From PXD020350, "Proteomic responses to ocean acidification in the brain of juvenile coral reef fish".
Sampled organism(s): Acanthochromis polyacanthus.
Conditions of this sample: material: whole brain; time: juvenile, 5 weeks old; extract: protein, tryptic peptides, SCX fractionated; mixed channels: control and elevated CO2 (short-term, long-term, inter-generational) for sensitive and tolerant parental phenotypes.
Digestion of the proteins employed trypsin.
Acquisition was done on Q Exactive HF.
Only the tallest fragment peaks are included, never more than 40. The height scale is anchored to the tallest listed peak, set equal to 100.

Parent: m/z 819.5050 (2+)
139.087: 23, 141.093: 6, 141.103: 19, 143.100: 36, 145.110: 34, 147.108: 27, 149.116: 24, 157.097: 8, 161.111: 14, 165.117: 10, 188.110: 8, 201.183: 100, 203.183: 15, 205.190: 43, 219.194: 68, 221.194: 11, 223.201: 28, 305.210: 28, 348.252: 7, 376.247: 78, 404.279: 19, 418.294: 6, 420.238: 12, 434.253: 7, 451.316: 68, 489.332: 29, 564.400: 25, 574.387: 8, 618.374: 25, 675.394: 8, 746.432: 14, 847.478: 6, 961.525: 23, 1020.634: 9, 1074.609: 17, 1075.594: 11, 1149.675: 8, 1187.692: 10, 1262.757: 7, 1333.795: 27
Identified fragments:
ion	m/z
y1	451.316
y2	564.400
y7	1020.634
y8	1149.675
y9	1262.757
b1	376.247
b2	489.332
b3	618.374
b4	675.394
b5	746.432
b6	847.478
b7	961.525
b8	1074.609
b9	1187.692
a1	348.252
intact tag	305.210
Rank 1: [+304.2054]-AIEGATNIIK[+304.2054], firm
Chemical formula: C59[13C]14H128N18[15N]2O21 | Theoretical neutral mass: 1636.9973 Da | Error: -1.1 ppm | Share of listed intensity explained: 39% | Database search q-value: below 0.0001 | Protein match: ATP synthase subunit g (A0A3Q1G1A5) | Residues: 49-58 | Stretches of unproven order: none